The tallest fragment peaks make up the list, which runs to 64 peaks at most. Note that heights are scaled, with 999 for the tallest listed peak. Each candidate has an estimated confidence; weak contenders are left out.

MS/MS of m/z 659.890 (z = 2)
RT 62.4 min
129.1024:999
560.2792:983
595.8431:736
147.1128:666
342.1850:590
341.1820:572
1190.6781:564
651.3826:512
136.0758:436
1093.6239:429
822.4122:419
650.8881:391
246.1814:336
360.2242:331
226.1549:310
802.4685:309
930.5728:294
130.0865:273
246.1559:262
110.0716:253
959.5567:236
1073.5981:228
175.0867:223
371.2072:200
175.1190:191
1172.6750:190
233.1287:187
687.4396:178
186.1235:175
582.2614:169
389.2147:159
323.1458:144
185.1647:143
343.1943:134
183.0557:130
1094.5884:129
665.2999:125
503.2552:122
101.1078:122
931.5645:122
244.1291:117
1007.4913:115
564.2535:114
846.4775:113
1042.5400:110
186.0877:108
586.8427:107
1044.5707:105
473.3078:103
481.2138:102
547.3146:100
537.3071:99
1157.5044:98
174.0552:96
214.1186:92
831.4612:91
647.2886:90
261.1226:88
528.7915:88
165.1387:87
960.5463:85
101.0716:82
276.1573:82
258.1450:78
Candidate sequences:
1. KPYKDTLINVK (0.99)
Modified residues: none | Elemental formula: C61H103N15O17 | Calculated mass: 1317.7656 Da | Bonds covered: 9 of 10 | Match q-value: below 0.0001 | Measured neutral mass: 1317.765 Da | Order taken from the database: T6-L7
Fragment annotation: [(101.1078, "a1"), (129.1024, "y1-H2O"), (130.0865, "y1-NH3"), (136.0758, "Imm-Y"), (147.1128, "y1"), (186.1235, "internal NV-CO"), (214.1186, "internal NV"), (226.1549, "b2"), (233.1287, "internal PY-CO"), (244.1291, "internal KD"), (246.1814, "y2"), (261.1226, "internal PY"), (343.1943, "y3-NH3"), (360.2242, "y3"), (371.2072, "b3-H2O"), (389.2147, "b3"), (473.3078, "y4"), (528.7915, "b9-NH3^2+"), (537.3071, "b9^2+"), (547.3146, "y9^2+"), (586.8427, "b10^2+"), (595.8431, "y10^2+"), (650.8881, "precursor-H2O^2+"), (651.3826, "precursor-NH3^2+"), (687.4396, "y6"), (802.4685, "y7"), (846.4775, "b7"), (931.5645, "a8"), (959.5567, "b8"), (1073.5981, "b9"), (1093.6239, "y9"), (1172.6750, "b10"), (1190.6781, "y10")]

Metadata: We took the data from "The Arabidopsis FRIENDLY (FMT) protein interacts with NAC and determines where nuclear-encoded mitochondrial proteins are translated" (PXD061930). The specimen is from Arabidopsis thaliana. Experimental condition: material: seedlings; time: 8 days growth, 6 h biotin labelling; medium: liquid medium; extract: streptavidin-purified biotinylated proteins, on-bead trypsin digest. Proteolytic enzyme: trypsin. Instrument for these spectra: Q Exactive Plus.